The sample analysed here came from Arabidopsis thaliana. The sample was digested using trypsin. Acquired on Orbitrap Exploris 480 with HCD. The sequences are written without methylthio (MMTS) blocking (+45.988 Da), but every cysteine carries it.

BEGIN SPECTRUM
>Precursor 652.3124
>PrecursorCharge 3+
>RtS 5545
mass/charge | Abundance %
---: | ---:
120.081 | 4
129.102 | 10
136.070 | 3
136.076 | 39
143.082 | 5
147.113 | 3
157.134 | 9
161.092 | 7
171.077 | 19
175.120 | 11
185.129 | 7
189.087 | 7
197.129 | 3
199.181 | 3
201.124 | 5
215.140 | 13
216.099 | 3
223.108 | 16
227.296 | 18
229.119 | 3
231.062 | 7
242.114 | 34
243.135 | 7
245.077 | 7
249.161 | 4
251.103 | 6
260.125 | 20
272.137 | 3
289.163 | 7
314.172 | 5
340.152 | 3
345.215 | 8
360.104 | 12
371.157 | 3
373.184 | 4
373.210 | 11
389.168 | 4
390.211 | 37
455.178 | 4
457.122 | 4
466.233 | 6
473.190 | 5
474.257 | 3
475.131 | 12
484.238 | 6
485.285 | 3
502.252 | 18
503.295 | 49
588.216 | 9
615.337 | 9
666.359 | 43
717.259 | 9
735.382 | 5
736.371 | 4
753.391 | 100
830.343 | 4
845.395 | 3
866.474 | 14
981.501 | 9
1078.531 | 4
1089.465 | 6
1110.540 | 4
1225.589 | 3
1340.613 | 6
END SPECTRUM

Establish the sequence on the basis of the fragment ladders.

With m/z 652.3124 and charge 3+, the precursor has a neutral mass of 1953.915 Da.

For the y series, read from the C-terminus and start from water plus a proton (19.018):
y1 175.120: +156.102 = R
y2 289.163: +114.043 = N
y3 390.211: +101.048 = T
y4 503.295: +113.084 = L/I
y5 666.359: +163.064 = Y
y6 753.391: +87.032 = S
y7 866.474: +113.083 = L/I
y8 981.501: +115.027 = D
y9 1110.540: +129.039 = E
End of the y ladder to MH+: 844.38 = a gap that this step does not resolve

Reading the b ions from the N-terminus, with a proton (1.007) as the start:
b2 189.087: +188.080 = a gap that fits G + M, or S + T (order open)
b3 260.125: +71.038 = A
b4 373.210: +113.085 = L/I
b5 502.252: +129.042 = E
b6 615.337: +113.085 = L/I
b8 845.395: +230.058 = maybe D + D
b10 1089.465: +244.070 = a gap that fits D + E, or M(+15.99) + P (order open)

So far the sequence reads [gap 188.080]ALEL[gap 230.058]EDLSYLTNR, with masses in place of the unread parts. L stands for leucine or isoleucine, which have the same mass.

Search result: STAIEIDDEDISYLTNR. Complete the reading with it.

188.080 Da is ST, whose residues add up to 188.080.
230.058 Da is DD, whose residues add up to 230.054.
The peptide's calculated mass is 1953.917 Da.

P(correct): 0.99
Labelled peaks:
- y6, 753.391
- y4, 503.295
- y5, 666.359
- Y immonium, 136.076
- y3, 390.211
- b3-H2O, 242.114
- b3, 260.125
- b2-H2O, 171.077
- b5, 502.252
- internal SY-CO, 223.108
- y7, 866.474
- internal LT, 215.140
- internal DDED, 475.131
- internal DDE, 360.104
- y1, 175.120
- b4, 373.210
- y8, 981.501
- internal AI-CO, 157.134
- b6, 615.337
- a4, 345.215
- y2, 289.163
- a2, 161.092
- internal DD, 231.062
- internal IE, 243.135
- internal AI, 185.129
- b2, 189.087
- internal DE, 245.077
- b5-H2O, 484.238
- internal SY, 251.103
- b10, 1089.465
- internal IS, 201.124
- internal AIE, 314.172
- y6-H2O, 735.382
- internal EIDD, 473.190
- y6-NH3, 736.371
- y3-NH3, 373.184
- y9, 1110.540
- y2-NH3, 272.137
- a5, 474.257
- internal ID, 229.119
- y4-H2O, 485.285
- internal LT-H2O, 197.129
- internal TN, 216.099
- b8, 845.395